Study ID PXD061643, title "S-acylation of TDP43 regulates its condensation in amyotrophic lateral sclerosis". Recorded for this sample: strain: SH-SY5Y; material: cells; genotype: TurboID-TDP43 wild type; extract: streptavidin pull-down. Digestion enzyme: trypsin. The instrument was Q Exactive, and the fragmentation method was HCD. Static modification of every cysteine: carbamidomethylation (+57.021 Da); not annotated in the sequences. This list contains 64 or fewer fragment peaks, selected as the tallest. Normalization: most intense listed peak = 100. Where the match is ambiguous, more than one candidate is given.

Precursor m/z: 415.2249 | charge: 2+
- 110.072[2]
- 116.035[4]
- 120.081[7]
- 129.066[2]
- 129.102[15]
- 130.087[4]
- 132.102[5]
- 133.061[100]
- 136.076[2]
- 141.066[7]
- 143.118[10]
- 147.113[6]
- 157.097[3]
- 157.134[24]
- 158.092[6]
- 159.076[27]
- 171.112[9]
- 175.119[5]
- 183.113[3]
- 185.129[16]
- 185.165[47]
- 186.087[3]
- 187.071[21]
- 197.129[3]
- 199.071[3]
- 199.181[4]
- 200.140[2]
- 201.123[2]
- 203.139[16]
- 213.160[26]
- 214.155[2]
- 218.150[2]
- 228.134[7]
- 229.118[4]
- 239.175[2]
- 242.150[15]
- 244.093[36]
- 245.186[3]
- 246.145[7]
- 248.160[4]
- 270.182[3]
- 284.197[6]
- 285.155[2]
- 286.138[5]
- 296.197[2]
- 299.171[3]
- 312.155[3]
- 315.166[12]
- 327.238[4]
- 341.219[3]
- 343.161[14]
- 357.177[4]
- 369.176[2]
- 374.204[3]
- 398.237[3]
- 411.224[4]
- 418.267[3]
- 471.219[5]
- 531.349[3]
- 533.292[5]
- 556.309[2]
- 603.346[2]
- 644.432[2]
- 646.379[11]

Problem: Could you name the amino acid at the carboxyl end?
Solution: That is asparagine (N).

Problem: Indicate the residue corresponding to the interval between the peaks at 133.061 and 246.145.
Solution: Difference 113.084, in line with leucine or isoleucine (L/I) (residue mass 113.084).

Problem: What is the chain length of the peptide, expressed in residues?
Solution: The peptide has 9 residues.

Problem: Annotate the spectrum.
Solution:
y1-NH3 116.035
y1 133.061
a2 159.076
b2 187.071
y2-H2O 228.134
y2-NH3 229.118
internal IAG 242.150
b3 244.093
y2 246.145
internal GVI 270.182
internal VIA 284.197
y3-H2O 285.155
y3-NH3 286.138
a4 315.166
internal AGVI 341.219
b4 343.161
y4-NH3 357.177
y4 374.204

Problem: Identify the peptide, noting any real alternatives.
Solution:
* DAGVIAGLN (0.99)